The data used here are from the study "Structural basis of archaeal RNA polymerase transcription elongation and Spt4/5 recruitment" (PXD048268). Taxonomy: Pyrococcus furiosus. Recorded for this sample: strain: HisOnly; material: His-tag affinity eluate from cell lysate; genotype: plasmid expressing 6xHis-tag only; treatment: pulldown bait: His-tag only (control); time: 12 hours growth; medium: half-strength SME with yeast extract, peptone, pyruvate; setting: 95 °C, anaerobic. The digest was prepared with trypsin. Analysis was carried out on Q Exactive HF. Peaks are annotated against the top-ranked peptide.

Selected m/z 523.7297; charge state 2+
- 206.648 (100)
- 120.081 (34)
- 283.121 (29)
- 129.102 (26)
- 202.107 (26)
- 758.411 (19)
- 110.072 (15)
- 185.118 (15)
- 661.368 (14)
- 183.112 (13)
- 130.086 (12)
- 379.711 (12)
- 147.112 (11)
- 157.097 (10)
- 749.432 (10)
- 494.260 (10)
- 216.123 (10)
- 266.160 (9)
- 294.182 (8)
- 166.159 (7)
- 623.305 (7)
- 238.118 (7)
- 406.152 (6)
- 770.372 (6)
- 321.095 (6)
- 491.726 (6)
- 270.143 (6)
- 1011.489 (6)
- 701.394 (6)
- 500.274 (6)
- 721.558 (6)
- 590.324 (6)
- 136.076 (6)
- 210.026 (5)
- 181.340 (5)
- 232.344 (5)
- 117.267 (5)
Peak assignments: [(120.081, "imm F"), (129.102, "y1-18"), (130.086, "y1-17"), (147.112, "y1"), (294.182, "y2"), (491.726, "parent-64^2+"), (494.260, "y4"), (623.305, "y5"), (770.372, "y6")]
Proposed peptide: M(ox)EFEEAFK
Assignment confidence: 99%
Chemical formula: C47H67N9O16S | Theoretical neutral mass: 1045.4426 Da | Mass error: +2.1 ppm | Matched intensity: 25% | Bonds covered: 5 of 7 | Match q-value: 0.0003 | Residues whose order the peaks leave open: M1-E2, E5-A6